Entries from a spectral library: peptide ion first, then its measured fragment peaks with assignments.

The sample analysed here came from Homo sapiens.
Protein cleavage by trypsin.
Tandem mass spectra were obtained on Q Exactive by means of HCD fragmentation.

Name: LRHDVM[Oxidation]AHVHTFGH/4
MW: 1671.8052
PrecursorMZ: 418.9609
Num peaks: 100
110.072 100 immonium H
120.081 26 immonium F
129.066 15
129.102 5
136.076 4
147.114 3
149.024 4
156.077 46 y(1)
167.093 4
175.119 19
177.103 4
181.109 5 int. AH-CO
187.108 5
190.132 8
195.088 5 y(2)-H2O
204.130 8 b(3)²⁺
209.104 7 int. AH
209.140 5 int. HV-CO
213.099 25 y(2)
216.638 8
225.649 23
237.135 6 int. HV
253.093 4 int. HD
253.166 11 b(2)-NH3
254.155 21
261.643 44 b(4)²⁺
270.193 10 b(2)
289.674 95
290.635 11 y(5)-H2O²⁺
292.140 5
297.180 21
299.641 15 y(5)²⁺
305.664 6
311.177 9 b(5)²⁺
316.834 5
322.159 3
331.209 3
334.174 4
345.647 5
352.695 5
354.652 6
360.167 11 y(3)
360.688 5
369.693 13
374.209 4
383.160 5
384.695 8 b(6)²⁺
395.540 6
398.457 9
398.709 8
400.985 4
401.108 8
402.957 10 prec-CH4SO⁴⁺
403.209 7 prec-CH4SO⁴⁺ M+1
407.253 8 b(3)
408.699 4 y(7)-H2O²⁺
409.198 5 int. RHD
409.674 8
414.459 4 prec-H2O⁴⁺
414.706 3 prec-NH3⁴⁺
415.209 3
442.750 8
443.203 6 y(4)-H2O
446.278 3
450.287 5
453.223 6 y(8)²⁺
456.743 4
458.233 7
461.215 17 y(4)
463.252 5
471.200 3
474.745 19
486.234 3
488.744 10 b(8)²⁺
494.741 11 y(9)-CH4SO²⁺
507.302 5
522.279 41 b(4)
524.275 4
526.739 6 y(9)²⁺
543.219 5
561.230 9
578.342 4
580.263 6 y(5)-H2O
598.271 15 y(5)
610.318 11
620.318 3
621.346 7 b(5)
631.319 5
649.327 4
667.343 13
686.328 5
690.290 5
697.343 7 y(6)
708.296 11
747.301 7
765.320 13
768.380 4 b(6)
775.419 8 b(7)-CH4SO
811.426 5 a(7)
839.423 8 b(7)
Probability correct: 0.99

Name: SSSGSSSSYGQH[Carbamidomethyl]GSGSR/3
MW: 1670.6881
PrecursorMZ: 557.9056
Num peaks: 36
129.066 43
136.076 24 immonium Y
145.061 43 int. SG
147.077 88 a(2)
157.061 43 b(2)-H2O
167.093 26
175.072 85 b(2)
214.083 37 int. SSG-H2O
218.034 24
218.056 60
232.092 25 int. SSG
244.093 39 b(3)-H2O
282.409 19
283.103 25
296.369 19
329.156 26 y(6)²⁺
366.145 23
406.207 30 y(4)
421.698 26 y(8)²⁺
463.228 83 y(5)
493.878 21
494.209 27
503.229 49 y(9)²⁺
525.535 27
546.746 77 y(10)²⁺
590.259 95 y(11)²⁺
633.778 100 y(12)²⁺
657.314 60 y(6)
668.789 24 y(13)-NH3²⁺
677.295 64 y(13)²⁺
696.799 20 y(14)-H2O²⁺
705.801 79 y(14)²⁺
749.318 90 y(15)²⁺
750.310 25
842.388 52 y(8)
1092.478 25 y(10)
Probability correct: 0.90

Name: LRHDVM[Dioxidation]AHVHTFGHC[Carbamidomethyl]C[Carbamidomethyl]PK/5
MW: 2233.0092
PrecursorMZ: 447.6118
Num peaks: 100
110.072 64 immonium H
120.081 7 immonium F
129.103 14 y(1)-H2O
130.050 8
133.044 11 immonium C(cam)
136.076 13
147.113 4 y(1)
149.045 3
155.082 38
173.093 22
175.119 30
178.064 5
183.077 45
187.107 8
190.132 5
201.087 14
204.129 7 b(3)²⁺
213.088 4
217.530 9
221.128 6
224.064 5
225.650 9
237.135 5
241.082 22
244.167 15 y(2)
253.166 6 b(2)-NH3
259.093 20
261.644 16 b(4)²⁺
284.123 11
294.145 4
311.176 5 b(5)²⁺
312.120 28
312.156 3
321.157 4
322.163 7
338.183 100 int. VHT
339.165 13
340.151 3
342.018 4
343.014 4
344.017 10
351.148 6 y(5)²⁺
356.179 7
359.030 3
360.029 19
361.026 25
362.027 57
374.686 3
379.659 6 y(6)²⁺
380.154 3
381.833 6 y(9)³⁺
392.693 11 b(6)²⁺
400.872 6
404.198 5 y(3)
404.269 4
407.249 4 b(3)
411.455 6
411.705 4
418.454 5
423.151 6
428.213 3 b(7)²⁺
430.089 8
432.088 22
437.252 67
439.163 3
440.806 3
441.164 18
443.209 3
444.008 5 prec-H2O⁵⁺
444.208 11 prec-NH3⁵⁺
444.407 5 prec-NH3⁵⁺ M+1
453.191 5 y(7)²⁺
460.538 3 y(11)³⁺
462.722 4
482.747 14
494.226 4
496.742 10 b(8)²⁺
503.715 8 y(8)²⁺
511.915 7 b(13)³⁺
522.285 11 b(4)
522.734 4
538.563 5 y(13)³⁺
548.279 16
548.605 5
563.240 3 y(9)-H2O²⁺
563.750 4
564.227 17 y(4)
566.196 4
566.294 73
572.247 4 y(9)²⁺
615.302 5
659.318 17
677.326 23
695.336 55
758.313 8 y(6)
766.370 8 b(6)-H2O
827.421 5 a(7)
855.410 10 b(7)
905.375 4 y(7)
2252.228 5
Probability correct: 0.90